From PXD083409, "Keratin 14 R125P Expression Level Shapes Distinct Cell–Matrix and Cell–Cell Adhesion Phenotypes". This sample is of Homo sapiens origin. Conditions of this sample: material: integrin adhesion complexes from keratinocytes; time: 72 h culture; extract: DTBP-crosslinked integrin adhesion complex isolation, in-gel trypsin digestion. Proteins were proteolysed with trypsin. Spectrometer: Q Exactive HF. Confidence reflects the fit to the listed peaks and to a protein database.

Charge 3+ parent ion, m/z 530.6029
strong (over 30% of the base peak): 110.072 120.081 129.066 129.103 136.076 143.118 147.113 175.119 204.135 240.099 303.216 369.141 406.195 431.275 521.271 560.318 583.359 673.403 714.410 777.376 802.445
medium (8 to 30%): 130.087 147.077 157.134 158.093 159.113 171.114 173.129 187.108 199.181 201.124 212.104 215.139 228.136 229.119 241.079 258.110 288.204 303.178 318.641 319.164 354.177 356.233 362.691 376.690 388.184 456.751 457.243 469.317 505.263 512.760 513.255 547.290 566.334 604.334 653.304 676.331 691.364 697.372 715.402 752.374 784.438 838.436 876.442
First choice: KDHSGQVFSVVSN(deam)GK (confidence 0.98)
Modifications: deamidation on N13
Calculated mass: 1588.7845 Da
Matched intensity: 30%
Backbone bonds with an ion: 9 of 14
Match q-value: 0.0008
Residues the ladder does not order: K1-Q6
Ion assignments: 110.07 [Imm-H], 120.08 [Imm-F], 129.10 [y1-H2O], 130.09 [y1-NH3], 147.11 [y1], 187.11 [y2-NH3], 204.14 [y2], 318.64 [b6-NH3++], 319.16 [y3], 376.69 [b7++], 388.18 [y4-H2O], 406.20 [y4], 505.26 [y5], 604.33 [y6], 653.30 [b6], 691.36 [y7], 752.37 [b7], 838.44 [y8]